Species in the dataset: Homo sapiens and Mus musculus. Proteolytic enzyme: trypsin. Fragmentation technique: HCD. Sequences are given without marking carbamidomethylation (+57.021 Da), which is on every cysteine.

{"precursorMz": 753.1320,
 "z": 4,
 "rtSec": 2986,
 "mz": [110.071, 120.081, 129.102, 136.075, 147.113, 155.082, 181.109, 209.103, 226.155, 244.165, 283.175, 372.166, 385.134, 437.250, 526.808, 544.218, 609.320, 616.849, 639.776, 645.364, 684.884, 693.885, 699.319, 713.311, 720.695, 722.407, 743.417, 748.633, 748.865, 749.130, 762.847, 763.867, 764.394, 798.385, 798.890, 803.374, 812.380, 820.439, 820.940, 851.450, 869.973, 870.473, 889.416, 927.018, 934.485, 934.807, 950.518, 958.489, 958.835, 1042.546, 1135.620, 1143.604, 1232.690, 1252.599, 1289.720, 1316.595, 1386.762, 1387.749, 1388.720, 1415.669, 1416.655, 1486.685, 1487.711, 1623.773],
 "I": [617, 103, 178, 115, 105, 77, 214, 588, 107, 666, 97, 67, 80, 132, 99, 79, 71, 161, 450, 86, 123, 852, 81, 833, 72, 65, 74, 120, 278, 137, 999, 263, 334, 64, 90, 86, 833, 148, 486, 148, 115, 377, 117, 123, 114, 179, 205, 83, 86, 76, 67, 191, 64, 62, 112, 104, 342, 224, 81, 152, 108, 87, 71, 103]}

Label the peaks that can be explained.
mz,ion
147.113,y1+
244.165,y2+
609.320,y5+
722.407,y6+
851.450,y7+
950.518,y8+
1232.690,y11+
616.849,y11++
1289.720,y12+
645.364,y12++
1386.762,y13+
693.885,y13++
743.417,y14++
934.485,y25+++
209.103,b2+
372.166,b3+
544.218,b5+
639.776,b11++
713.311,b12++
762.847,b13++
812.380,b14++
889.416,b16++
129.102,y1-H2O+
226.155,y2-H2O+
684.884,y13-H2O++
803.374,b14-H2O++
181.109,a2+
748.633,parent-H2O++++
155.082,internal PG
283.175,internal PGK
437.250,internal PGPGK
110.071,H immonium
120.081,F immonium
136.075,Y immonium

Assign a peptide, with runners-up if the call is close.
HAYGDQYRATDFVVPGPGKVEITYTPK - high

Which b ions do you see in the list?
b2, b3, b5, b11, b12, b13, b14 and b16.